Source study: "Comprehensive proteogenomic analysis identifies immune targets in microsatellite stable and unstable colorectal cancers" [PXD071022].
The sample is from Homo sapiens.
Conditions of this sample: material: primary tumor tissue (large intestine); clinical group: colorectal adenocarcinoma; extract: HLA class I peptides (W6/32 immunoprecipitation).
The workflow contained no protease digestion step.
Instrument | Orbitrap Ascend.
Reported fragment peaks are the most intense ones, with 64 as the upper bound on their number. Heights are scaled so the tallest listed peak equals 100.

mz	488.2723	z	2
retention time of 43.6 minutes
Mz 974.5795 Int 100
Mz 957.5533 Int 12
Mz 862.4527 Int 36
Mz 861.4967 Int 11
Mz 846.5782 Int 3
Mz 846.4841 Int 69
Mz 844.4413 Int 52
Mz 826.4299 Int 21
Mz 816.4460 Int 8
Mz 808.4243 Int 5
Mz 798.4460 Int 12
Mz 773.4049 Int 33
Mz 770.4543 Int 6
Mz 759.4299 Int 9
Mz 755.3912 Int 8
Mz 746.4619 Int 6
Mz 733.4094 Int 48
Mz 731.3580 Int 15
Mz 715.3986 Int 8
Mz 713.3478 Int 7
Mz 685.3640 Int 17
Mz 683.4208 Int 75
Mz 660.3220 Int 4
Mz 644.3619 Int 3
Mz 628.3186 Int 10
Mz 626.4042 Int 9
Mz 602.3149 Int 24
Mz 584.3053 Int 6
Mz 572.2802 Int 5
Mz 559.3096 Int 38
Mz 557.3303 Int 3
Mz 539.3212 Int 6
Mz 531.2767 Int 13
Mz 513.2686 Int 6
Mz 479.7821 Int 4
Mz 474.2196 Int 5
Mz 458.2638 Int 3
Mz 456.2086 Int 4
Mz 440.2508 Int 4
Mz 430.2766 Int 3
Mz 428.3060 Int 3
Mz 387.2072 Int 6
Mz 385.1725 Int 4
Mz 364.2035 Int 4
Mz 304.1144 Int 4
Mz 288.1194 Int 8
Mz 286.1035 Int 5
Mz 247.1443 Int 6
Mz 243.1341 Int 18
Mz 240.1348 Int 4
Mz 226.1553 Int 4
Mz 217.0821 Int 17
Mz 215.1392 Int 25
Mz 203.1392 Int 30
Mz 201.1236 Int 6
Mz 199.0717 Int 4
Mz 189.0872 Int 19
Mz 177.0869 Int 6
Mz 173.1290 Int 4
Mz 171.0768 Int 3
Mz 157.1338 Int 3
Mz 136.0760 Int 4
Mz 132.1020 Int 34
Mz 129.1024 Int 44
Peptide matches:
#1 IEKSVSEAL (confident)
Modifications: none; Chemical formula: C42H74N10O16; Theoretical neutral mass: 974.5284 Da; Mass error: +1.7 ppm; Matched intensity: 36%; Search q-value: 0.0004; From protein: LIX1-like protein (LIX1L, Q8IVB5); Protein positions: 187-195; Organism: Homo sapiens; Precursor neutral mass: 974.530 Da
Assigned peaks: [(132.1020, "y1"), (203.1392, "y2"), (733.4094, "y7"), (862.4527, "y8"), (243.1341, "b2"), (458.2638, "b4"), (557.3303, "b5"), (644.3619, "b6"), (773.4049, "b7"), (387.2072, "b7 2+"), (844.4413, "b8"), (715.3986, "y7-H2O"), (440.2508, "b4-H2O"), (539.3212, "b5-H2O"), (755.3912, "b7-H2O"), (826.4299, "b8-H2O"), (215.1392, "a2"), (816.4460, "a8"), (288.1194, "SEA internal")]